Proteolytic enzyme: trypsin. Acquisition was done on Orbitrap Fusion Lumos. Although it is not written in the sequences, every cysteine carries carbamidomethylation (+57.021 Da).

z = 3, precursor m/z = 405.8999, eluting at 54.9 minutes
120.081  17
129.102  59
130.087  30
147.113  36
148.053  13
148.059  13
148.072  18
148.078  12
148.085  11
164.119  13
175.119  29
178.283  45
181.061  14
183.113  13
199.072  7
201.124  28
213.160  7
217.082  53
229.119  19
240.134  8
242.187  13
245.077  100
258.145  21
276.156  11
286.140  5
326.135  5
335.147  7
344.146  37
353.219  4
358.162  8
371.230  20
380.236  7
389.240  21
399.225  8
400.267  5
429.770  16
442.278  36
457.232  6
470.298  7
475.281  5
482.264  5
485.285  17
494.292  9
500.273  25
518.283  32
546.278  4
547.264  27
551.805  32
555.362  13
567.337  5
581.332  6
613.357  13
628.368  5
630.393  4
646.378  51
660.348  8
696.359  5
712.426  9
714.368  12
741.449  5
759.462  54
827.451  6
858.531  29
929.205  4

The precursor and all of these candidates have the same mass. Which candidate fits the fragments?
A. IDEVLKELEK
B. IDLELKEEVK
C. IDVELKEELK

A, i.e. IDEVLKELEK.

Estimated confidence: 99%
Ions assigned: 129.102 -> y_1-H2O, 130.087 -> y_1-NH3, 147.113 -> y_1, 201.124 -> a_2, 213.160 -> int(VL), 217.082 -> int(DE-CO), 229.119 -> b_2, 242.187 -> int(LK), 245.077 -> int(DE), 258.145 -> y_2-H2O, 276.156 -> y_2, 326.135 -> int(DEV-H2O), 344.146 -> int(DEV), 358.162 -> b_3, 371.230 -> y_3-H2O, 380.236 -> y_6++, 389.240 -> y_3, 429.770 -> y_7++, 457.232 -> b_4, 470.298 -> int(EVLK), 485.285 -> y_8-H2O++, 494.292 -> y_8++, 500.273 -> y_4-H2O, 518.283 -> y_4, 551.805 -> y_9++, 628.368 -> y_5-H2O, 646.378 -> y_5, 741.449 -> y_6-H2O, 759.462 -> y_6, 827.451 -> b_7, 858.531 -> y_7